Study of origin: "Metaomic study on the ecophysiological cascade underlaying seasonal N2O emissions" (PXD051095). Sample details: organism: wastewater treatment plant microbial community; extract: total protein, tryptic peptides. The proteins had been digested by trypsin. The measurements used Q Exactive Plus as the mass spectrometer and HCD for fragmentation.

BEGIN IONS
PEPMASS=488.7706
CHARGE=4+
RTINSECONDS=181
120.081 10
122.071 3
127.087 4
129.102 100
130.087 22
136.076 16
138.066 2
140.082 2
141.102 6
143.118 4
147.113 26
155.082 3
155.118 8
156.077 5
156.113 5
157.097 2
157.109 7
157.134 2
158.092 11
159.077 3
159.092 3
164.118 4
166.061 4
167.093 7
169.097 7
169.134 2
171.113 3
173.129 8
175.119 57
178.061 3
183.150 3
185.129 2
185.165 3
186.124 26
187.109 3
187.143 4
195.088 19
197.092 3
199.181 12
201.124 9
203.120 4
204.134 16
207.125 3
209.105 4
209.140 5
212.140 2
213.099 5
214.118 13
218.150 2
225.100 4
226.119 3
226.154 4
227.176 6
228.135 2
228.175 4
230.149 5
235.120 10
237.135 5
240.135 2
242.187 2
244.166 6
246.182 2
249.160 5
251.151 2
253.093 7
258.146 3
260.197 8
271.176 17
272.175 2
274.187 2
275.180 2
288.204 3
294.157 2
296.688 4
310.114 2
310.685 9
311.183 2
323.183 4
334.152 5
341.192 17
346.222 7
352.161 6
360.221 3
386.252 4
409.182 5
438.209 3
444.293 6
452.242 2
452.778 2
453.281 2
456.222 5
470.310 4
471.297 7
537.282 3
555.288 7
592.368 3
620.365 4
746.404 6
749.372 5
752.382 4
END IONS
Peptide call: RTKPHVNVGTIGHVDHGK (0.99)
Elemental formula: C84H138N30O24
Share of listed intensity explained: 36%
Bond coverage: 9 of 17
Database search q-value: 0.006
Protein: Elongation factor Tu (tuf, A0ABX1TV32)
Cleavage: one end was not made by the enzyme
Order not shown by the fragments: R1-K3, P4-H5, N7-I11, G12-H13
Fragment ions:
129.102,y1-18
147.113,y1
186.124,y2-18
130.087,y1-17
341.192,y3
204.134,y2
310.685,b5^2+
555.288,y5
456.222,y4
749.372,y7
323.183,y3-18
620.365,b5
386.252,b3
187.109,y2-17
537.282,y5-18
360.221,b6^2+
438.209,y4-18
592.368,a5